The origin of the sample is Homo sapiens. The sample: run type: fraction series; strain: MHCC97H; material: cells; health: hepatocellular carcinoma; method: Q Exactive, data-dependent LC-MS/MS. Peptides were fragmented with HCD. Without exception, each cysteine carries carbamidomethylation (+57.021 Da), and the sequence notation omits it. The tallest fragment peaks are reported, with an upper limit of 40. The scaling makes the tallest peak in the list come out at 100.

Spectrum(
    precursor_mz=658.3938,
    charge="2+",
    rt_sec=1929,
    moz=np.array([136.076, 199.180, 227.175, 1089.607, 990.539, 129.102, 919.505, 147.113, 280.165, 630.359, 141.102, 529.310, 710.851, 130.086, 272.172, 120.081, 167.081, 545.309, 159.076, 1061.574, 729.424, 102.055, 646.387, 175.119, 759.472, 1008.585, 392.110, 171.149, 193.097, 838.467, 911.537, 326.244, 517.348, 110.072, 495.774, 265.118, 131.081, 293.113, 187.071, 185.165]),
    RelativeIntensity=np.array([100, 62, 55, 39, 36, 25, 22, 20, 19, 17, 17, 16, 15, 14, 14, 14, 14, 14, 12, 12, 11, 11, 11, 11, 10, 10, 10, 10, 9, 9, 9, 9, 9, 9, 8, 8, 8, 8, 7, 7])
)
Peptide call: IIVACIETLRK
P(correct): 0.99
Next best: -
Mods: only the fixed ones | Mass error: +2.8 ppm | Backbone bonds with an ion: 7 of 10 | Source protein: Cytoskeleton-associated protein 5 (CKAP5, Q14008) | Location: 140-150 | Precursor neutral mass: 1314.773 Da | Stretches of unproven order: T8-R10
Peak assignments:
102.06  imm(E)
129.10  y1-H2O
130.09  y1-NH3
147.11  y1
199.18  a2
227.18  b2
326.24  b3
495.77  y8++
517.35  y4
545.31  y9++
646.39  y5
759.47  y6
919.51  y7
990.54  y8
1089.61  y9